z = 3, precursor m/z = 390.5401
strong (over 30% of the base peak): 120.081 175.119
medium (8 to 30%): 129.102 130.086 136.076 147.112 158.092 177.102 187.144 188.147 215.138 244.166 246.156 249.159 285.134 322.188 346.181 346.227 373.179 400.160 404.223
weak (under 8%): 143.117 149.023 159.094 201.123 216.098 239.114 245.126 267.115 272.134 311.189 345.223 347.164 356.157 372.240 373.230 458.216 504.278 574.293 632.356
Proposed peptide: FHDIPNTVAR, 99%
Modified residues: none; Elemental formula: C52H80N16O15; Monoisotopic mass: 1168.5989 Da; Mass error: -0.4 ppm; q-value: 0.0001; Protein: Orotidine 5'-phosphate decarboxylase (pyrF, B4EW04); Species: Proteus mirabilis; Order not shown by the fragments: F1-H2, I4-T7
Fragment matches: 120.08 imm(F); 175.12 y1; 158.09 y1-NH3; 400.16 b3; 246.16 y2; 285.13 b2; 216.10 int. NT; 201.12 int. TV; 345.22 y3; 159.09 y1-NH3 isotope

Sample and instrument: Species in the dataset: Candida albicans and Proteus mirabilis HI4320. The sample: strain: HI4320; medium: KBM cell culture medium; treatment: none (unconditioned medium); time: 5 h. The peptides result from digestion with trypsin. Mass spectrometer used: Q Exactive HF.